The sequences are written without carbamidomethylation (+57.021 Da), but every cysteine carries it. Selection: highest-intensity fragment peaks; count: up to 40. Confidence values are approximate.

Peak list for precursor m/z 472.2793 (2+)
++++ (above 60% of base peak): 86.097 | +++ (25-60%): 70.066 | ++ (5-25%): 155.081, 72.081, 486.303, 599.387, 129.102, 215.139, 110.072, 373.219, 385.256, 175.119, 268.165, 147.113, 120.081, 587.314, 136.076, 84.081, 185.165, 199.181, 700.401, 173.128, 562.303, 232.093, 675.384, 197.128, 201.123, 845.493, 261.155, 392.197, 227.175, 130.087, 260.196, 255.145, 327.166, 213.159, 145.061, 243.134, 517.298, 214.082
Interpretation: SGSLLLPTR
Posterior probability: 90%
PTMs: none; Chemical formula: C41H74N12O13; Theoretical neutral mass: 942.5498 Da; Error: -6.1 ppm; Matched intensity: 40%; Cleavages seen: 6 of 8; Order not shown by the fragments: S1-G2, P7-T8
Labelled peaks: 86.097 = imm(L/I), 70.066 = imm(P), 486.303 = y4, 599.387 = y5, 373.219 = y3, 175.119 = y1, 232.093 = b3, 327.166 = b4-18, 145.061 = b2, 214.082 = b3-18

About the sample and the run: Taxon: Arabidopsis thaliana. The sample: strain: Col-0; material: root; treatment: biotin 150 µM, 1 h; extract: streptavidin pull-down of biotinylated proteins. The sample was digested using trypsin. The measurements were made on Q Exactive HF. Fragments with a clear isotope pattern were recalculated as singly charged ions.